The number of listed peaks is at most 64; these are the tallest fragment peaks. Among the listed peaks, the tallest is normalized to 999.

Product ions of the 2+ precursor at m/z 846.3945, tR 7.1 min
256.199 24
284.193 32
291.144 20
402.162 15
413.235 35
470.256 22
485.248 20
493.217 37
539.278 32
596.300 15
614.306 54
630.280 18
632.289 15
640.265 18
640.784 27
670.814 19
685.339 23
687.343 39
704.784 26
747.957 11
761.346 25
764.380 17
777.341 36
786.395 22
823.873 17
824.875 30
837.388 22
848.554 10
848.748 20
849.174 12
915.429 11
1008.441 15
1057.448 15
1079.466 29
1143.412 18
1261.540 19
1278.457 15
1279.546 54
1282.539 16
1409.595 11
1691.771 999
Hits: {"(+57.02)-ILEGSGATEFHC(+57.02)SAR": "fairly high, 90%"}
PTMs: carbamidomethylation on the N-terminus and carbamidomethylation on C12
Matched intensity: 80%
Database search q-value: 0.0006
From protein: Copper homeostasis protein cutC homolog (Cutc, Q9D8X1)
Position in protein: 211-225
Protein's organism: Mus musculus
Neutral mass: 1690.774 Da
Stretches of unproven order: S5-G6, C12-R15
What each peak is:
256.199  a2
284.193  b2
413.235  b3
470.256  b4
493.217  y4
539.278  b5-H2O
596.300  b6-H2O
614.306  b6
630.280  y5
640.265  y12^2
685.339  b7
704.784  y13^2
761.346  y14^2
777.341  y6
786.395  b8
837.388  prec-H2O^2
915.429  b9
1261.540  y12-H2O
1279.546  y12
1691.771  prec

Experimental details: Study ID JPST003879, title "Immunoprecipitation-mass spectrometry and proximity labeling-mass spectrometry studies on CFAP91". The analysed material came from Mus musculus. Proteins were cut into peptides with trypsin.